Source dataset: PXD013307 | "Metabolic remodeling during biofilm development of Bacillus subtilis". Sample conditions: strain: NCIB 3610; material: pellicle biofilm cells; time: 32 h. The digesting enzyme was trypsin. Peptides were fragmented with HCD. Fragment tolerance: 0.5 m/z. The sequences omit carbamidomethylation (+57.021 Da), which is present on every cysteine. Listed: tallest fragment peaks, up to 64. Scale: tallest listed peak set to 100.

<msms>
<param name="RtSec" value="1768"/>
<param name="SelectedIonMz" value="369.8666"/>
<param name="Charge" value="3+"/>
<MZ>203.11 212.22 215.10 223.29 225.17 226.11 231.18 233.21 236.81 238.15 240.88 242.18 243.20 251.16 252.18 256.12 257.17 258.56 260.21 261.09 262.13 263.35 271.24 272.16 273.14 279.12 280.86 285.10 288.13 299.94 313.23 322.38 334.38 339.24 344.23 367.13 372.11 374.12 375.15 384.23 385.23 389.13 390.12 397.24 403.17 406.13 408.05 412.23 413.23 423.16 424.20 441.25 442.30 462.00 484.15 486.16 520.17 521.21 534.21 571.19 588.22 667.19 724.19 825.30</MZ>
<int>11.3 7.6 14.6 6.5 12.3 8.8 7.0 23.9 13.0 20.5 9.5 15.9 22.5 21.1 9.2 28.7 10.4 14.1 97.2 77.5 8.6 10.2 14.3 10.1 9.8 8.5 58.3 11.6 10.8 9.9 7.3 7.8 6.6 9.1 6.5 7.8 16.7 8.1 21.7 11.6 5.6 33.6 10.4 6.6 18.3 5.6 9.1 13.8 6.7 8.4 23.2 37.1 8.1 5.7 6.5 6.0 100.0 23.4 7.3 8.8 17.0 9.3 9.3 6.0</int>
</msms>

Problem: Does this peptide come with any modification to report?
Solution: Negative.

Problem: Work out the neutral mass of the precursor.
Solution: M = (m/z − 1.00728) × 3 = 1106.578 Da.

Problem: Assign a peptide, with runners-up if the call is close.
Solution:
1. GKPTGFMEIK | confident

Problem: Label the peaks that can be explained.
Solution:
m/z 520.17: y4
m/z 260.21: y2
m/z 441.25: b5
m/z 389.13: y3
m/z 521.21: y4 iso1
m/z 588.22: b6
m/z 372.11: y3-NH3
m/z 384.23: b4
m/z 390.12: y3 iso1
m/z 667.19: y5
m/z 724.19: y6
m/z 423.16: b5-H2O
m/z 442.30: b5 iso1
m/z 367.13: b4-NH3
m/z 212.22: b5-H2O++
m/z 334.38: y5++
m/z 825.30: y7